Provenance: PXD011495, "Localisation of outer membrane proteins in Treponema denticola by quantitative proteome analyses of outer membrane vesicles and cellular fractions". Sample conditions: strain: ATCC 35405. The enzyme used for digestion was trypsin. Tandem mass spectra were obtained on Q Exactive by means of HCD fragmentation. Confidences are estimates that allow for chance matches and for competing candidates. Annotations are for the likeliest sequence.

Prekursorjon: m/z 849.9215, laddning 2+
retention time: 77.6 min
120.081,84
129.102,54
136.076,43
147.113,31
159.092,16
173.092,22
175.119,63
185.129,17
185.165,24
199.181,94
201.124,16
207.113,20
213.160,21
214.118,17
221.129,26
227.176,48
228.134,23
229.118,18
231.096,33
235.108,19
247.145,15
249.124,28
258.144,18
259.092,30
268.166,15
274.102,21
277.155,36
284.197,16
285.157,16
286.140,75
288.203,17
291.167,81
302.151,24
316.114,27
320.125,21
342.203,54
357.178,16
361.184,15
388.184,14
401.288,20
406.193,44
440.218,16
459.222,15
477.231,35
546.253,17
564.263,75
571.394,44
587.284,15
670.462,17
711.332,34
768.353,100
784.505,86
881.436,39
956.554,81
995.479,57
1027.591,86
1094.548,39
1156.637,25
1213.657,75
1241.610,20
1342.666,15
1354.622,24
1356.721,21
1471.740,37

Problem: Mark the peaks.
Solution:
ion	m/z
y1+ +K	147.11
y3+ +GS	291.17
y4+ +D	406.19
y5+ +A	477.23
y6+ +S	564.26
y7+ +F	711.33
y8+ +G	768.35
y9+ +L	881.44
y10+ +N	995.48
y11+ +V	1094.55
y12+ +F	1241.61
y13+ +T	1342.67
b3+ +GDI	286.14
b4+ +A	357.18
y1-H2O+	129.10
y4-H2O+	388.18
y5-H2O+	459.22
y6-H2O+	546.25
b5-H2O+	440.22
b6-H2O+	587.28
a3+	258.14
int(SAD)	274.10
int(NLG)	285.16
F immonium	120.08

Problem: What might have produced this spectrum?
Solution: GDIATFVNLGFSADGSK [99%]

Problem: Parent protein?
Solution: DUF2259 domain-containing protein (TDE_1519, Q73MI9), residues 20 to 36.